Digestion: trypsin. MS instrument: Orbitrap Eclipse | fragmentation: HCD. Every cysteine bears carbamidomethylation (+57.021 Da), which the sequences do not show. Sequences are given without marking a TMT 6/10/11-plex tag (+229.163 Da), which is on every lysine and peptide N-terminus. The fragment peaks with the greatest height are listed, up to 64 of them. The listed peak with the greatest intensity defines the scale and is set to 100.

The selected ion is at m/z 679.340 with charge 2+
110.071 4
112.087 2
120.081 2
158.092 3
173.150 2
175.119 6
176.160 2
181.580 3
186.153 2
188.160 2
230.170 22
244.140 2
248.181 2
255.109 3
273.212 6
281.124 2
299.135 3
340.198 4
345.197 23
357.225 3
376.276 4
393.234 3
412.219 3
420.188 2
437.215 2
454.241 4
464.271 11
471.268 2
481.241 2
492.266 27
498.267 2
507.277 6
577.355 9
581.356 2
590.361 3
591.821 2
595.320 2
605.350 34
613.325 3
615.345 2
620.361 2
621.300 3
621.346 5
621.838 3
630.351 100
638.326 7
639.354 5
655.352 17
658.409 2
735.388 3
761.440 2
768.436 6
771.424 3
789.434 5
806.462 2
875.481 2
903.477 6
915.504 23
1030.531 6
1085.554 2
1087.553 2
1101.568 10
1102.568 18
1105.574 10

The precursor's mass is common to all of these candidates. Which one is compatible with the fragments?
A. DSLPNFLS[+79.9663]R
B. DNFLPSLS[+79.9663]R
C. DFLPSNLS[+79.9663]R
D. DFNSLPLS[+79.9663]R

Chosen: C (DFLPSNLS[+79.9663]R).

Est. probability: 99%
Annotation:
imm(R-NH3) 112.087
imm(F) 120.081
y1-NH3 158.092
y1 175.119
tag ion 230.170
y2-H3PO4 244.140
PSN-H2O internal 281.124
PSN internal 299.135
b1 345.197
y3-H3PO4 357.225
LPSN internal 412.219
a2 464.271
y4-H3PO4 471.268
b2 492.266
a3 577.355
b3 605.350
precursor-H3PO4(2+) 630.351
y6-H3PO4 655.352
a5 761.440
y7-H3PO4 768.436
b5-H2O 771.424
b5 789.434
a6 875.481
b6 903.477
y8-H3PO4 915.504